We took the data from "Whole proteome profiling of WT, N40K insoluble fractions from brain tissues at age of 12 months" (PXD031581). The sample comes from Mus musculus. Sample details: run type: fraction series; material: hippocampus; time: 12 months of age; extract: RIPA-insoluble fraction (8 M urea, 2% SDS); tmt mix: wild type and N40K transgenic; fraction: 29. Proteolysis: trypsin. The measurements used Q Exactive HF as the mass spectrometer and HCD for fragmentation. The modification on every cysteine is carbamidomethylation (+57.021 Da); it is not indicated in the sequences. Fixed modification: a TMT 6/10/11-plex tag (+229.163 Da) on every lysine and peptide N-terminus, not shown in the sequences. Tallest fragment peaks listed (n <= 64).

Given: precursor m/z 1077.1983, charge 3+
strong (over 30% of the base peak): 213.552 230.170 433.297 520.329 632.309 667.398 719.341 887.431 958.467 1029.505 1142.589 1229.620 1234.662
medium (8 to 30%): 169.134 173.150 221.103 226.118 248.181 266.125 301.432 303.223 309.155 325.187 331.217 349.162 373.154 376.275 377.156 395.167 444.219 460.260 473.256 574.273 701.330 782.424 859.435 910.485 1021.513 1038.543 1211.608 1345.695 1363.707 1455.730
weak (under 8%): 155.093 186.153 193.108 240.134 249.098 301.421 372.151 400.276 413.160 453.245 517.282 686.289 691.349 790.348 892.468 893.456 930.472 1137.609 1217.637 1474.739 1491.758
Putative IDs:
1. TEGDSPAAALSPQM(ox)HQEPVQQDFSGK [99%]
PTMs: oxidation on M14
Chemical formula: C132[13C]8H219N35[15N]2O48S
Theoretical neutral mass: 3228.5763 Da
Bonds covered: 21 of 25
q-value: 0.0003
From protein: Ankyrin-2 (Ank2, Q8C8R3)
Location: 3682-3707
Organism: Mus musculus
Neutral mass: 3228.573 Da
Assignments: 376.275 [y1], 433.297 [y2], 520.329 [y3], 667.398 [y4], 782.424 [y5], 910.485 [y6], 1038.543 [y7], 1137.609 [y8], 1234.662 [y9], 1363.707 [y10], 1491.758 [y11], 331.217 [b1], 460.260 [b2], 517.282 [b3], 632.309 [b4], 719.341 [b5], 887.431 [b7], 958.467 [b8], 1029.505 [b9], 1142.589 [b10], 1229.620 [b11], 892.468 [y6-H2O], 893.456 [y6-NH3], 1021.513 [y7-NH3], 1217.637 [y9-NH3], 1345.695 [y10-H2O], 1474.739 [y11-NH3], 701.330 [b5-H2O], 1211.608 [b11-H2O], 303.223 [a1], 691.349 [a5], 859.435 [a7], 930.472 [a8], 226.118 [PQ internal], 240.134 [PAA internal], 266.125 [HQ internal], 325.187 [PVQ internal], 372.151 [QQD internal], 373.154 [PQM(ox) internal], 377.156 [HQE-H2O internal], 395.167 [HQE internal], 413.160 [QM(ox)H internal], 453.245 [PVQQ internal], 230.170 [intact tag]